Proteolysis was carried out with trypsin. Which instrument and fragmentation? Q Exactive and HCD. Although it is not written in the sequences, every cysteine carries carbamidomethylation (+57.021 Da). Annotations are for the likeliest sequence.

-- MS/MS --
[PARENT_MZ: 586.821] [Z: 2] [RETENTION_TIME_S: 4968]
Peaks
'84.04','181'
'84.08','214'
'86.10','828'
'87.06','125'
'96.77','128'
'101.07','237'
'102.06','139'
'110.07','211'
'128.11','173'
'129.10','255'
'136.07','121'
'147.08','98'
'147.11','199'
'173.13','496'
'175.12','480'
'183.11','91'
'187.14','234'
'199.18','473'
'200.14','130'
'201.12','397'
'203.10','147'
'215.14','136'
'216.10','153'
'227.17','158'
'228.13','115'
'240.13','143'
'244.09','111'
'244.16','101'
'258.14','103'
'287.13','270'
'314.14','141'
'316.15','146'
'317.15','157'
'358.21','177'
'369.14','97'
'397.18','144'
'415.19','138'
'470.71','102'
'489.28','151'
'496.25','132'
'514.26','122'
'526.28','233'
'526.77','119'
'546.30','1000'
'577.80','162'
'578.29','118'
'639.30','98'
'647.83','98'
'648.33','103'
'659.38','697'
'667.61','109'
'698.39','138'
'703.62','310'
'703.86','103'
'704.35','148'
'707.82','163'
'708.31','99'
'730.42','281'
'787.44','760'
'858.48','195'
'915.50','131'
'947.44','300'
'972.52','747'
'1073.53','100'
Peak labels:
- 175.12: y1 +R
- 489.28: y5
- 546.30: y6 +G
- 659.38: y7 +I
- 730.42: y8 +A
- 787.44: y9 +G
- 858.48: y10 +A
- 915.50: y11 +G
- 972.52: y12 +G
- 201.12: b2 +VT
- 258.14: b3 +G
- 514.26: b7
- 183.11: b2-H2O
- 240.13: b3-H2O
- 496.25: b7-H2O
- 173.13: a2
- 216.10: TGG internal
- 287.13: TGGA internal
- 86.10: immonium L/I
Best candidate: VTGGAGAIGAATAR
Probability correct: 0.99
PTMs: none; Matched intensity: 50%; Bonds covered: 9 of 13; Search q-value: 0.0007; Precursor neutral mass: 1171.627 Da; Termini: one end was not made by the enzyme